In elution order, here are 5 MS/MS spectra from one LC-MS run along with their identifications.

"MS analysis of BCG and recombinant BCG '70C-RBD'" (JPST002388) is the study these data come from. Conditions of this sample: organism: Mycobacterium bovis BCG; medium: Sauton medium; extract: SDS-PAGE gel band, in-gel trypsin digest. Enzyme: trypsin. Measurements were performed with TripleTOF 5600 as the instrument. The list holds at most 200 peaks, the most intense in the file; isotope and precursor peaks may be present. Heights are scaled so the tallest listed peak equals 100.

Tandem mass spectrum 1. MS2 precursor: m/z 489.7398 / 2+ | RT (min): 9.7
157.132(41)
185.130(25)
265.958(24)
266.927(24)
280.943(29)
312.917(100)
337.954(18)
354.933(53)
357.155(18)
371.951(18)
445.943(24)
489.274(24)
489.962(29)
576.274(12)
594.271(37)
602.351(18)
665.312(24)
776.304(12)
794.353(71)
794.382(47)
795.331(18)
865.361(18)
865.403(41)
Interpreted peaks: a2 = 157.132; b2 = 185.130; y6-H2O = 576.274; y6 = 594.271; y7 = 665.312; y8 = 794.353; y9 = 865.403
Possible peptides:
* LAEATDSSGK (probable, 90%)
Calculated mass: 977.4666 Da; Bond coverage: 4 of 9

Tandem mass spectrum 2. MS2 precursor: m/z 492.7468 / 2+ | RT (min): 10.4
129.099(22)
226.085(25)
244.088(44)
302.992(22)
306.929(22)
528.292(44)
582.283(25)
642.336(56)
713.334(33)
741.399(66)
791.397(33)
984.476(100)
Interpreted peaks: b2-H2O = 226.085; b2 = 244.088; y5 = 528.292; y6 = 642.336; y7 = 741.399
Possible peptides:
* DQVNPQAGR (probable, 90%)
Calculated mass: 983.4785 Da; Bond coverage: 3 of 8

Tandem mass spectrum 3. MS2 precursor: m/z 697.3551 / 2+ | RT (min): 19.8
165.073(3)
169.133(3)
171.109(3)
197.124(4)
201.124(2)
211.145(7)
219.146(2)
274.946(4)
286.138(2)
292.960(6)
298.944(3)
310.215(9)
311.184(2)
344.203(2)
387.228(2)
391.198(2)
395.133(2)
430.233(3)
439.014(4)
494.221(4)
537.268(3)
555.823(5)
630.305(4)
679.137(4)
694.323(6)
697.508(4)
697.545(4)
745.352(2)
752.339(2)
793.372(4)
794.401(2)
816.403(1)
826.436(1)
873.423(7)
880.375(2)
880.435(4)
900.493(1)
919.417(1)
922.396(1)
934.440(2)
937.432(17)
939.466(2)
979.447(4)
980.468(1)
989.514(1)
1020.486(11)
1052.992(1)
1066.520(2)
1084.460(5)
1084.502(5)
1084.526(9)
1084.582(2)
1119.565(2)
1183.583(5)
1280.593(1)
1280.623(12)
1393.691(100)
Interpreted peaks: b2 = 211.145; b3 = 310.215; VFGS internal = 391.198; y4-CH4SO = 430.233; y4 = 494.221; y6 = 694.323; y7 = 793.372; b9 = 900.493; y9-H2O = 919.417; y9 = 937.432; y10 = 1084.502; y11 = 1183.583; y12 = 1280.623
Possible peptides:
* LPVFGSVAEAM(ox)EK (confident, 99%)
Calculated mass: 1392.6959 Da; Bond coverage: 7 of 12

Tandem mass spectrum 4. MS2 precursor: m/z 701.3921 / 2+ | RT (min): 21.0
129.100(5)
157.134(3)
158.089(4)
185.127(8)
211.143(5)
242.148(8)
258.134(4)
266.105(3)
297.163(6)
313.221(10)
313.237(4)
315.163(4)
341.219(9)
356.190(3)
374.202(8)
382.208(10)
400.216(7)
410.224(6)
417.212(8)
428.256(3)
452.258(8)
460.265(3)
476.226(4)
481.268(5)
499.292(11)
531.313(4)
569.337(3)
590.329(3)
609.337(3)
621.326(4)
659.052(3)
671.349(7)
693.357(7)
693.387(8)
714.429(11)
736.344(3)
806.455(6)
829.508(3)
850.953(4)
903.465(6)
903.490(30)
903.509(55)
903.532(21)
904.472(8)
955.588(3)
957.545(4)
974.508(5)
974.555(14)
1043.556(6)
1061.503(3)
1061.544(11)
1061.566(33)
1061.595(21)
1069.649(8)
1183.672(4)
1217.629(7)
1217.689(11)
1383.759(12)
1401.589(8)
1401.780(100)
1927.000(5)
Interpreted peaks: a2 = 157.134; y1-NH3 = 158.089; b2 = 185.127; b3 = 242.148; b4 = 341.219; b5 = 428.256; y9++ = 452.258; b6-H2O = 481.268; b6 = 499.292; y13++ = 609.337; y7 = 693.357; y8 = 806.455; y9 = 903.509; y10 = 974.555; y11-H2O = 1043.556; y11 = 1061.566; y13 = 1217.689
Possible peptides:
* ALGVSAPIYLGGAGR (confident, 99%)
Calculated mass: 1400.7776 Da; Bond coverage: 7 of 14

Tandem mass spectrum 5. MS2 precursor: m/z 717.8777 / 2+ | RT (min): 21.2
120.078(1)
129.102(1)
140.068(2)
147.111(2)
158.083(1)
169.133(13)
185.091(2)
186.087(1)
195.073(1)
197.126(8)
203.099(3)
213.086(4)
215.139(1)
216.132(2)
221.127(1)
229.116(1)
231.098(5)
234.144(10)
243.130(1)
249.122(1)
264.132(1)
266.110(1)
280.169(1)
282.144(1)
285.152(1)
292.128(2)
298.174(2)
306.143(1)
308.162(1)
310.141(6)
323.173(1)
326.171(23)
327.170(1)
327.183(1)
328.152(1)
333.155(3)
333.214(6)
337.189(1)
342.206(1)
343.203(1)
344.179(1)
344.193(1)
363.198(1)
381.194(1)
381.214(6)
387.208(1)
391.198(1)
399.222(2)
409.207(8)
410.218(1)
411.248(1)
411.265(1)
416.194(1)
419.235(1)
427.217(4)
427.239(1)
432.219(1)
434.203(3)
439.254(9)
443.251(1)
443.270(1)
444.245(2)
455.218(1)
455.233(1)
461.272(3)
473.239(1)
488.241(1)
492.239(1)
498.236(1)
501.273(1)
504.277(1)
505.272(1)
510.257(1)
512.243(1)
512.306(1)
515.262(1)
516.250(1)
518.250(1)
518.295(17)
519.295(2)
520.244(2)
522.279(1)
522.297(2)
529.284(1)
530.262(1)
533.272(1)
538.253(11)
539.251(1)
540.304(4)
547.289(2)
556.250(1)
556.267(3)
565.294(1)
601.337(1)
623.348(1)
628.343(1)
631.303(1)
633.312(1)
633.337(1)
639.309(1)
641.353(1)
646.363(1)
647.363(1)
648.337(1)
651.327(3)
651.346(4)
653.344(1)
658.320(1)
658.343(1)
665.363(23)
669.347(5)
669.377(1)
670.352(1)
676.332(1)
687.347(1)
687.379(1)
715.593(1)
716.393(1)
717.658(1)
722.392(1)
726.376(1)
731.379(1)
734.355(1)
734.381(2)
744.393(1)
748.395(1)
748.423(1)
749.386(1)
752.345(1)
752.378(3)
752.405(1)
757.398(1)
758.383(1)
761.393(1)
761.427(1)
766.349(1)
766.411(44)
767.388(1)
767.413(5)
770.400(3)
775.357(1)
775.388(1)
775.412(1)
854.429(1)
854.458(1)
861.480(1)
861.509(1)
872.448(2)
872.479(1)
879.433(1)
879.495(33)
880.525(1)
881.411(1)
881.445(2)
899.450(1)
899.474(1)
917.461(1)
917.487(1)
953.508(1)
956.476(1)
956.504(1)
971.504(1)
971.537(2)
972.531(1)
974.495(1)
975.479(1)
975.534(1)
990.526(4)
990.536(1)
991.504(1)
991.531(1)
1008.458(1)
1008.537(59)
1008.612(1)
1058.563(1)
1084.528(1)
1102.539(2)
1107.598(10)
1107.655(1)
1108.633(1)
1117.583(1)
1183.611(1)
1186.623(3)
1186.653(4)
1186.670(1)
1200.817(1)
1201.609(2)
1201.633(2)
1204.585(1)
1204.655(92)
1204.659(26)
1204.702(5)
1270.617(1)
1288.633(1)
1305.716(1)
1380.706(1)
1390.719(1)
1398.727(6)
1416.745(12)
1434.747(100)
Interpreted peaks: imm F = 120.078; y1-H2O = 129.102; y1 = 147.111; GQ internal = 186.087; a2 = 203.099; b2-H2O = 213.086; LT internal = 215.139; y2-H2O = 216.132; TF-CO internal = 221.127; b2 = 231.098; y2 = 234.144; TF internal = 249.122; TPV internal = 298.174; TFG internal = 306.143; PVE-H2O internal = 308.162; b3-H2O = 310.141; PVE internal = 326.171; b3 = 328.152; FGQ internal = 333.155; y3 = 333.214; ELT internal = 344.179; a4 = 399.222; b4-H2O = 409.207; b4 = 427.217; TFGQ internal = 434.203; PVEL internal = 439.254; VELT internal = 443.251; y4-NH3 = 444.245; y4 = 461.272; y5-NH3 = 501.273; y5 = 518.295; y5 iso1 = 519.295; b5-H2O = 538.253; b5-H2O iso1 = 539.251; PVELT internal = 540.304; b5 = 556.267; a6 = 641.353; y6-NH3 = 648.337; b6-H2O = 651.327; y6 = 665.363; b6 = 669.347; b6 iso1 = 670.352; y7-H2O = 748.395; y7-NH3 = 749.386; b7-H2O = 752.378; y7 = 766.411; y7 iso1 = 767.413; b7 = 770.400; y8-H2O = 861.480; y8 = 879.495; b8-H2O = 899.450; b8 = 917.461; b9-H2O = 956.476; b9 = 974.495; y9-H2O = 990.526; y9-NH3 = 991.504; y9-H2O iso1 = 991.531; y9 = 1008.537; b10-H2O = 1084.528; b10 = 1102.539; y10 = 1107.598; b11-H2O = 1183.611; y11-H2O = 1186.653; b11 = 1201.609; y11 = 1204.659; b12-H2O = 1270.617; b12 = 1288.633; y12 = 1305.716; p = 1434.747
Possible peptides:
* ETPVELTFGQVSK (confident, 99%)
Calculated mass: 1433.7402 Da; Bond coverage: 12 of 12